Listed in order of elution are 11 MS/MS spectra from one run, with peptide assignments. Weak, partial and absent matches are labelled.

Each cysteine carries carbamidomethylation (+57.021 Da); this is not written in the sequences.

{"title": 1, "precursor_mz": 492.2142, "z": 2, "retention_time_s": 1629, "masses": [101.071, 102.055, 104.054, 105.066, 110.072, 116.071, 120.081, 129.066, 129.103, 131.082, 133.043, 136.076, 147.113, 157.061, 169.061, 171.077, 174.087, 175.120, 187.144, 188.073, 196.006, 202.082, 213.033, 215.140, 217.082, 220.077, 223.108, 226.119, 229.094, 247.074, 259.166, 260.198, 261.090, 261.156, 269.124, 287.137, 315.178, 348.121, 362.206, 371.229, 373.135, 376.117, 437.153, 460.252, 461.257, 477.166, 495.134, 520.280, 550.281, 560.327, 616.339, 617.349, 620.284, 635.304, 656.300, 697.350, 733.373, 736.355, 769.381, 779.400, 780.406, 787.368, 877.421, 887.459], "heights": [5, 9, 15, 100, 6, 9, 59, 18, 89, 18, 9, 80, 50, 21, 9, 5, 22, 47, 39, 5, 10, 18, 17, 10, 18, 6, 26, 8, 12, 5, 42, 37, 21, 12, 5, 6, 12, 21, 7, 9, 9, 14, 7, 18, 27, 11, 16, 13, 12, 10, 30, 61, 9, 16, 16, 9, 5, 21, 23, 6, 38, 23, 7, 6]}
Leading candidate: SCTDMELK, 0.90
Formula: C38H66N10O16S2; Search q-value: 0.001; Protein match: HDIG domain protein (FUT82_07350, A0A0B7GP96); Protein positions: 132-139; Order taken from the database: S1-C2, M5-E6
Explained peaks:
y1 147.113
y2 260.198
y4 520.280
y5 635.304
y6 736.355
y1-H2O 129.103
y3-H2O 371.229
a2 220.077
imm E 102.055
imm M 104.054
imm C(cam) 133.043

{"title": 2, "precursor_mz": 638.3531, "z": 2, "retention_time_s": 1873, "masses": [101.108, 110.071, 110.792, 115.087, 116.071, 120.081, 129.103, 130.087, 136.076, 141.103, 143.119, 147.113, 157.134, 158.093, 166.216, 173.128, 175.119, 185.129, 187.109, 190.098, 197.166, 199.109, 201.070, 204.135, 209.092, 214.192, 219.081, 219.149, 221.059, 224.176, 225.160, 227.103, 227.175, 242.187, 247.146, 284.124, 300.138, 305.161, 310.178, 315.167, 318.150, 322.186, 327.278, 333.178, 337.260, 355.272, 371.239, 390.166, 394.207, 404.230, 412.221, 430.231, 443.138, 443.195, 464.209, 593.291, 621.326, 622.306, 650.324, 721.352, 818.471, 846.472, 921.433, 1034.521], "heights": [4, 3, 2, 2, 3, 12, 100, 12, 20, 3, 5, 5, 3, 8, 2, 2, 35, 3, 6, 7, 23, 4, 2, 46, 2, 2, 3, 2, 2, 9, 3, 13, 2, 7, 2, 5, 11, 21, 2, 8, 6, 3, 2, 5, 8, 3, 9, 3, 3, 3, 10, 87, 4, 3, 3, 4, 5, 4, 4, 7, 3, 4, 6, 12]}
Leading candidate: KLLAEAGYPEGK, 0.99
Formula: C58H94N14O18; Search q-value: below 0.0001; Order taken from the database: K1-L2, A4-E5, A6-G7
Explained peaks:
y1 147.113
y2 204.135
y3 333.178
y4 430.231
y5 593.291
y7 721.352
y9 921.433
y10 1034.521
b2 242.187
b3 355.272
b8 846.472
y1-H2O 129.103
y1-NH3 130.087
y2-NH3 187.109
y3-H2O 315.167
y4-H2O 412.221
b2-H2O 224.176
b2-NH3 225.160
b3-H2O 337.260
a1 101.108
a2 214.192
a3 327.278
internal LA-CO 157.134
internal LA 185.129
internal PE-CO 199.109
internal PE-H2O 209.092
internal PE 227.103
internal LL 227.175
internal PEG 284.124
internal YPE 390.166
imm Y 136.076

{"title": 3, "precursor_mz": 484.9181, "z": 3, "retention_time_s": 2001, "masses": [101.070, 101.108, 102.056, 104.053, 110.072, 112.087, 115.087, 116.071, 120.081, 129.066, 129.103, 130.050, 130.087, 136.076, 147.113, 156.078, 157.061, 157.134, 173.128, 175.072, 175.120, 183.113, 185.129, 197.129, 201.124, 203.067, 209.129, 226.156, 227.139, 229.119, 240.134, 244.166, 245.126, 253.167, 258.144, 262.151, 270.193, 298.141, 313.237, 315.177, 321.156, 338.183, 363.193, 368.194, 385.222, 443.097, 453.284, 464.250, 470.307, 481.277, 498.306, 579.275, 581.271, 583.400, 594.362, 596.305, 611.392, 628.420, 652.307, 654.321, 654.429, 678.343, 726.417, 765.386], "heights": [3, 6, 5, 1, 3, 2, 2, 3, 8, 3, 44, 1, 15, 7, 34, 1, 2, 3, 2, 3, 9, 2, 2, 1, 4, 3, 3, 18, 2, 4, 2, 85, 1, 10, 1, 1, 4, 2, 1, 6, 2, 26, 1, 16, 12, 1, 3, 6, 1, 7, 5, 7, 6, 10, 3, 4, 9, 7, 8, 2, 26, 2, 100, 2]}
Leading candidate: EKQFIEVDTTSR, 0.90
Formula: C62H101N17O23; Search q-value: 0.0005; Protein match: Protein HflC (hflC, A0AAE6M656); Protein positions: 97-108; Order taken from the database: E1-K2, Q3-E6
Explained peaks:
y1 175.120
y2 262.151
y3 363.193
y4 464.250
y5 579.275
y6 678.343
b2 258.144
b10^2+ 596.305
y2-NH3 245.126
b2-H2O 240.134
b3-H2O 368.194
a1 102.056
imm Q 101.070
imm K 101.108
imm R-NH3 112.087
imm F 120.081
Probable second peptide in the scan: IRDLLDPK (2+), giving y1 147.113, y2 244.166, b2 270.193, b3 385.222, b4 498.306, b5 611.392, b6 726.417

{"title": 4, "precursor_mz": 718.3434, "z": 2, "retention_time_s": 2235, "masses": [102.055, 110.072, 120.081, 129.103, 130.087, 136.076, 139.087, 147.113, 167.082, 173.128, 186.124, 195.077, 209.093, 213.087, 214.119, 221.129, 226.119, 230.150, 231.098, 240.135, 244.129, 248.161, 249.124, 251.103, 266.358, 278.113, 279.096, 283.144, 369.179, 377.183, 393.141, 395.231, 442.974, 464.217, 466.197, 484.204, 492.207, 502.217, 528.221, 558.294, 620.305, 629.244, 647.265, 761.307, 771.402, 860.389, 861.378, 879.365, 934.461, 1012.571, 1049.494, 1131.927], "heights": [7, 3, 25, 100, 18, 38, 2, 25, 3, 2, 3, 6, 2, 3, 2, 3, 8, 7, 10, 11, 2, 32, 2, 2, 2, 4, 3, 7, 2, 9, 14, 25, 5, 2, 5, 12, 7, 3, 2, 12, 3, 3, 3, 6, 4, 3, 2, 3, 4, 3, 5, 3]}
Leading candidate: EEKDYNVYFTK, 0.99
Formula: C66H94N14O22; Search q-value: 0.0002; Protein match: Selenium metabolism protein YedF (yedF, A0A0B7GUF4); Protein positions: 59-69; Order taken from the database: E1-K3, N6-V7
Explained peaks:
y1 147.113
y2 248.161
y3 395.231
y4 558.294
y6 771.402
y7 934.461
y8 1049.494
b4 502.217
y1-H2O 129.103
y1-NH3 130.087
y2-H2O 230.150
b3-H2O 369.179
b4-H2O 484.204
b5-H2O 647.265
b6-H2O 761.307
b7-H2O 860.389
a1 102.055
a2 231.098
internal NV-CO 186.124
internal NV 214.119
internal FT-CO 221.129
internal KD 244.129
internal FT 249.124
internal DY-CO 251.103
internal YN 278.113
internal DY 279.096
internal YNV 377.183
internal DYN 393.141
internal DYNV 492.207
imm F 120.081
imm Y 136.076

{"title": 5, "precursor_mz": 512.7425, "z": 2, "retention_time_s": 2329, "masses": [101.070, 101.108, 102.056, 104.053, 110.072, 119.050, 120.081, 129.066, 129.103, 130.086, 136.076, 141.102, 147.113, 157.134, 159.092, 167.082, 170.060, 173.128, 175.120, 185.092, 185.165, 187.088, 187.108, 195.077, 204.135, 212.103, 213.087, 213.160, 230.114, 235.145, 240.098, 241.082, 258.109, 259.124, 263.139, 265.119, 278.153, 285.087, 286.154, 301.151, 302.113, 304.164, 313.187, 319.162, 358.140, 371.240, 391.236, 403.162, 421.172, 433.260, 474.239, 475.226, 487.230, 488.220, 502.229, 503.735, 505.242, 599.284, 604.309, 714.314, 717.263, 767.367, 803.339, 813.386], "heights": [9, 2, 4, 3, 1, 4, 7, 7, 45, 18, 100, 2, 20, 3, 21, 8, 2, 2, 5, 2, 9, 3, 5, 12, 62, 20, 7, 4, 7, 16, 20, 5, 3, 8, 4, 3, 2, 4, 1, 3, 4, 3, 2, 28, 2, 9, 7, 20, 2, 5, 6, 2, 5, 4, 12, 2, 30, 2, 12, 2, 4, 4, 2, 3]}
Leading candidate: QEYVWDGK, 0.99
Formula: C47H65N11O15; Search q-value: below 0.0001; Order taken from the database: Q1-E2
Explained peaks:
y1 147.113
y2 204.135
y3 319.162
y4 505.242
y5 604.309
y6 767.367
b2 258.109
b3 421.172
y1-H2O 129.103
y1-NH3 130.086
y2-NH3 187.108
y3-H2O 301.151
y4-H2O 487.230
y4-NH3 488.220
b2-H2O 240.098
b2-NH3 241.082
b3-H2O 403.162
b4-H2O 502.229
b6-H2O 803.339
a1 101.070
a2 230.114
precursor-H2O^2+ 503.735
internal YV-CO 235.145
internal YV 263.139
internal VW 286.154
internal WD 302.113
imm K 101.108
imm E 102.056
imm Y 136.076
imm W 159.092

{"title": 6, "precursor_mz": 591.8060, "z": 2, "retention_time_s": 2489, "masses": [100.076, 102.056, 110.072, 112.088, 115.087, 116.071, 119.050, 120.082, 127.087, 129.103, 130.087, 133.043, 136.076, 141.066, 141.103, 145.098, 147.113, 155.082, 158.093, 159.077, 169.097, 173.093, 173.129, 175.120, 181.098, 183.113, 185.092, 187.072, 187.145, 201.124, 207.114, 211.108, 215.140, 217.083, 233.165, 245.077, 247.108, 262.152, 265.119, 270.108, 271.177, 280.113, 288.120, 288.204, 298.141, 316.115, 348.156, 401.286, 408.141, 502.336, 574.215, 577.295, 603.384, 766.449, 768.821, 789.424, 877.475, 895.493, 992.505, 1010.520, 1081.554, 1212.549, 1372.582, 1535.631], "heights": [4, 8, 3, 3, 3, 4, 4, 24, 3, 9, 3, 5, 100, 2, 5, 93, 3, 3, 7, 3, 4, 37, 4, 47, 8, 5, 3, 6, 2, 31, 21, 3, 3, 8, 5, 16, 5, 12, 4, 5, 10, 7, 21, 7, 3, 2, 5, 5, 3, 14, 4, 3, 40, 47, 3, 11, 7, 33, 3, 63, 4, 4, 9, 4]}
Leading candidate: TADEYTTIIR, 0.99
Formula: C51H83N13O19; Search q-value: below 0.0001; Protein match: Type III pantothenate kinase (coaX, A0A0B7GVM8); Protein positions: 41-50; Order taken from the database: none
Explained peaks:
y1 175.120
y2 288.204
y3 401.286
y4 502.336
y5 603.384
y6 766.449
y7 895.493
y8 1010.520
y9 1081.554
b2 173.093
b3 288.120
y1-NH3 158.093
y2-NH3 271.177
y7-H2O 877.475
y8-H2O 992.505
b2-H2O 155.082
b3-H2O 270.108
a2 145.098
internal AD-CO 159.077
internal AD 187.072
internal TI-CO 187.145
internal TI 215.140
internal DE-CO 217.083
internal DE 245.077
internal YT-H2O 247.108
internal YT 265.119
internal ADE 316.115
internal DEY 408.141
imm E 102.056
imm R-NH3 112.088
imm Y 136.076

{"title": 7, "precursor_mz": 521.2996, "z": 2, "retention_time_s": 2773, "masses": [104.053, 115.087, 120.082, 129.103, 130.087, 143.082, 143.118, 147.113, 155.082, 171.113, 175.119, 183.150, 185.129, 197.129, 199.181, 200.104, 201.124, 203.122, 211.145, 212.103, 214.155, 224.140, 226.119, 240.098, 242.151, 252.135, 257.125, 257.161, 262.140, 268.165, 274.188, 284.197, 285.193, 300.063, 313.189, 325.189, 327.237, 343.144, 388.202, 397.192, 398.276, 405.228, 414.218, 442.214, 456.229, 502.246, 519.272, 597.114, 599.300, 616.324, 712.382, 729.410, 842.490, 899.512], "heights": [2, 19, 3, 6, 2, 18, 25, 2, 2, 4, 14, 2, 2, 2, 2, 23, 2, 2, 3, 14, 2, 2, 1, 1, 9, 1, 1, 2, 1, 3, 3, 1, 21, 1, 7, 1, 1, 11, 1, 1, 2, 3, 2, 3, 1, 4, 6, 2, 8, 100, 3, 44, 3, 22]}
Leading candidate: AAGILPNMVR, 0.99
Formula: C45H80N14O12S; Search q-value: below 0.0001; Protein match: Cys/Met metabolism PLP-dependent enzyme (Modular protein) (FUT82_05550, A0A0B7GZS7); Protein positions: 395-404; Order taken from the database: none
Explained peaks:
y1 175.119
y2 274.188
y3 405.228
y4 519.272
y5 616.324
y6 729.410
y7 842.490
y8 899.512
b2 143.082
b3 200.104
b4 313.189
y2-NH3 257.161
y3-NH3 388.202
y4-NH3 502.246
y5-NH3 599.300
y6-NH3 712.382
a2 115.087
a4 285.193
internal GI-CO 143.118
internal GI 171.113
internal LP-CO 183.150
internal LP 211.145
internal PN 212.103
internal AGI 242.151
internal GIL 284.197
internal LPN 325.189
internal PNM 343.144
internal PNMV 442.214
internal LPNM 456.229
imm M 104.053

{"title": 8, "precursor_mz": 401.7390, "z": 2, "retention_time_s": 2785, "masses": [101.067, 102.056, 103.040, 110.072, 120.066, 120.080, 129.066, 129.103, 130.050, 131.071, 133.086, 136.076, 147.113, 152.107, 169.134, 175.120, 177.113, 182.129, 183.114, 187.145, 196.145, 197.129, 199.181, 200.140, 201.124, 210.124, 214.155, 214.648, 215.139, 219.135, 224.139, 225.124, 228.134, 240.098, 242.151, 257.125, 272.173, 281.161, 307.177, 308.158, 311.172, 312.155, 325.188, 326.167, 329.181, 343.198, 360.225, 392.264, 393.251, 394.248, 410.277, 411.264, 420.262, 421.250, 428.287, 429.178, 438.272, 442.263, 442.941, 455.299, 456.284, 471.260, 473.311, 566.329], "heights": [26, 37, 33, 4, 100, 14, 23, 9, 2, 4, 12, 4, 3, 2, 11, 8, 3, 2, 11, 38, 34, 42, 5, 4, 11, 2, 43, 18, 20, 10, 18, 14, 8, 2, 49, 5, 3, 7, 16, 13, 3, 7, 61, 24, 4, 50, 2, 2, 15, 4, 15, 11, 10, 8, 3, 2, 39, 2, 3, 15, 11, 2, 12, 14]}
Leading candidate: QITIQVT, 0.99
Formula: C35H63N9O12; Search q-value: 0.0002; Protein match: Beta-galactosidase (lacZ, A0A0B7GXG2); Protein positions: 749-755; Order taken from the database: Q1-I2
Explained peaks:
y1 120.066
y2 219.135
b2 242.151
b3 343.198
b4 456.284
y1-H2O 102.056
y2-H2O 201.124
y3-H2O 329.181
y4-H2O 442.263
b2-H2O 224.139
b2-NH3 225.124
b3-H2O 325.188
b4-H2O 438.272
b5-H2O 566.329
a2 214.155
a4 428.287
internal IT-CO 187.145
internal IT-H2O 197.129
internal QV-CO 200.140
internal IT 215.139
internal QV 228.134

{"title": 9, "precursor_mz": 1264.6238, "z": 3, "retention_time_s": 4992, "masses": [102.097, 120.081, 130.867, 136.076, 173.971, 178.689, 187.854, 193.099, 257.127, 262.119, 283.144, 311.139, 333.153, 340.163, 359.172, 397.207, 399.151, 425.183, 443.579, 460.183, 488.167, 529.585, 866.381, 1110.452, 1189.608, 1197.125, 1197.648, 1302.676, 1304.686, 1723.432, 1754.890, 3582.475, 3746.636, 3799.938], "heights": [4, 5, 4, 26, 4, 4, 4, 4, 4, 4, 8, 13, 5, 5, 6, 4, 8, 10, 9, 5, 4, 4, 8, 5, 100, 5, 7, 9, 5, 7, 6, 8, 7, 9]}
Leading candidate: YFNAAGYDPEGDVPGLEKNPQNLLPIIMETAAGMR, 0.60
Explained peaks:
y8 866.381
y11 1189.608
y12 1302.676
y22^2+ 1197.125
b2 311.139
b3 425.183
y7-H2O^2+ 359.172
b10-H2O 1110.452
a2 283.144
internal FN 262.119
internal FNA 333.153
internal NPQ 340.163
internal PGLE 397.207
internal DPEG 399.151
imm F 120.081
imm Y 136.076

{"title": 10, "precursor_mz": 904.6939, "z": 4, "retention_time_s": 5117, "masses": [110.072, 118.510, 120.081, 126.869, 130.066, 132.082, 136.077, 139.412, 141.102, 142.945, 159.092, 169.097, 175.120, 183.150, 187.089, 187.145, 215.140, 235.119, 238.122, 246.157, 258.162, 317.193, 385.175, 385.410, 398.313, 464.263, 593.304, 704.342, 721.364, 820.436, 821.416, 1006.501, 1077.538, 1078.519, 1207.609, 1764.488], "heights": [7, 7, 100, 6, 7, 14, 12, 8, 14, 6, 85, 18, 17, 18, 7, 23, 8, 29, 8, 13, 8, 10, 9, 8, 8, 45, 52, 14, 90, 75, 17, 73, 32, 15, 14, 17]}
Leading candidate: ITDSPIGMIFPHVPLNDCFPASEAWVQEFAAR, 0.90
Formula: C165H243N41O47S2; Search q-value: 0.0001; Protein match: Phosphatidylglycerol--prolipoprotein diacylglyceryl transferase (lgt, A0A0B7GR49); Protein positions: 171-202; Order taken from the database: I1-T2, D3-E23
Explained peaks:
y1 175.120
y2 246.157
y3 317.193
y4 464.263
y5 593.304
y6 721.364
y7 820.436
y8 1006.501
y9 1077.538
b2 215.140
y6-NH3 704.342
a2 187.145
internal PA-CO 141.102
internal PA 169.097
internal PH 235.119
internal PASE 385.175
imm H 110.072
imm F 120.081
imm W 159.092

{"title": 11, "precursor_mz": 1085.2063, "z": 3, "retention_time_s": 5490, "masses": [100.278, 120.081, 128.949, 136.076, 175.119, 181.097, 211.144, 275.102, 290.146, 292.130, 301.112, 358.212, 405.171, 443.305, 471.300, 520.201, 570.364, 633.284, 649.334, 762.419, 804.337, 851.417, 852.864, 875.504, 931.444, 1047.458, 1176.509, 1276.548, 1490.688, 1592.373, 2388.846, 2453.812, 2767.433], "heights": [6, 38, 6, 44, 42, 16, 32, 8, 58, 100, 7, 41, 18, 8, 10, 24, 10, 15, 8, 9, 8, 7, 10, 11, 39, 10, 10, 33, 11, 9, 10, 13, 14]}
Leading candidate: YQIPLFIVENGFGAVDTLTEDGQILDDDR, 0.90
Formula: C145H221N35O50; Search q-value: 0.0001; Protein match: 6-phospho-beta-glucosidase (bglA, A0A0B7GVP2); Protein positions: 367-395; Order taken from the database: Y1-Q2, I3-F6, V8-D16, T17-D21, G22-I24
Explained peaks:
y1 175.119
y2 290.146
y3 405.171
y4 520.201
y5 633.284
y8 931.444
y13 1490.688
b2 292.130
b6 762.419
b7 875.504
b2-NH3 275.102
internal IP 211.144
internal ENG 301.112
internal PLF 358.212
internal IPLF 471.300
internal PLFIV 570.364
imm F 120.081
imm Y 136.076

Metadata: Sample conditions: material: cell pellet. The digestion used trypsin. Acquired on Q Exactive.